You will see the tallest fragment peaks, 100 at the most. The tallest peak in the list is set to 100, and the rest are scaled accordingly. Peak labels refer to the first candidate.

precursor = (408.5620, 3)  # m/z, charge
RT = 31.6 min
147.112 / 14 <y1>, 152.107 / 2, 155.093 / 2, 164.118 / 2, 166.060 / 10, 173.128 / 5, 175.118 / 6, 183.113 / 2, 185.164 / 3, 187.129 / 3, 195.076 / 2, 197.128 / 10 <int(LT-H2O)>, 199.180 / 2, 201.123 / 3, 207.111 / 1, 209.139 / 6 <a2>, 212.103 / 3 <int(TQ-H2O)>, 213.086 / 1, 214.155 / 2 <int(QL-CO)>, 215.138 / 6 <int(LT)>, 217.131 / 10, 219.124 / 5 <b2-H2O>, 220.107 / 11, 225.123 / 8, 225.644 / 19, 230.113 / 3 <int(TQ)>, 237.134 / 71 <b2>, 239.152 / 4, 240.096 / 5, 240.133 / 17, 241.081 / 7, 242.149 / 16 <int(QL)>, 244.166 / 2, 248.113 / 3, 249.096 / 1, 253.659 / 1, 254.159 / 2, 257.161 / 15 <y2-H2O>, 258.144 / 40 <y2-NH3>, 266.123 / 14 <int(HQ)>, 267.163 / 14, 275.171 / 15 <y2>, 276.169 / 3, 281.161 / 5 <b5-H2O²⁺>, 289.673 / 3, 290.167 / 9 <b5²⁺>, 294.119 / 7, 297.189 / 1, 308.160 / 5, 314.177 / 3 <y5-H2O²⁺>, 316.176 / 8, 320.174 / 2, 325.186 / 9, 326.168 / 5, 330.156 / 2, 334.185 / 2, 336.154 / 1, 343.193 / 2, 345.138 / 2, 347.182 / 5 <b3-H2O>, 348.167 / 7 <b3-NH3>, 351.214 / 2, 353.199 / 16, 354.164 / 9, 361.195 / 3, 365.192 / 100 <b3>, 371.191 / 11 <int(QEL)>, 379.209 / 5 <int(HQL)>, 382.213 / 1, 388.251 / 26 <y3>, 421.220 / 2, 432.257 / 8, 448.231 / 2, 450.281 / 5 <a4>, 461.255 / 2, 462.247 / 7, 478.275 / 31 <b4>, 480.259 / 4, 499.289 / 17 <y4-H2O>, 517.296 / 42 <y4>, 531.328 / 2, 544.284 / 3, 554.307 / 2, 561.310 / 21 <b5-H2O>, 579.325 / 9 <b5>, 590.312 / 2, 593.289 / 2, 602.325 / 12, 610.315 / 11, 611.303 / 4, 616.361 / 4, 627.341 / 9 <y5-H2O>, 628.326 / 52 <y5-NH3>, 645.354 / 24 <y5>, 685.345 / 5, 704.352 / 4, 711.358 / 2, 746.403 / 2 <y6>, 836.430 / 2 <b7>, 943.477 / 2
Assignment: VHQLTQELQK (high, 99%)
PTMs: none | Chemical formula: C53H90N16O17 | Calculated monoisotopic mass: 1222.6670 Da | Error: -2.3 ppm | Explained intensity: 66% | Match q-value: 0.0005 | Neutral mass: 1222.664 Da | Stretches of unproven order: V1-H2

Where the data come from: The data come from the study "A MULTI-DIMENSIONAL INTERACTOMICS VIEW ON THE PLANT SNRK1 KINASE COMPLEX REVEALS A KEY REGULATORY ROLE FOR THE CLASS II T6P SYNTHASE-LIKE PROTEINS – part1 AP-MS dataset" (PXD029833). In terms of species, the sample is from Arabidopsis thaliana. Peptides were generated by digestion with trypsin.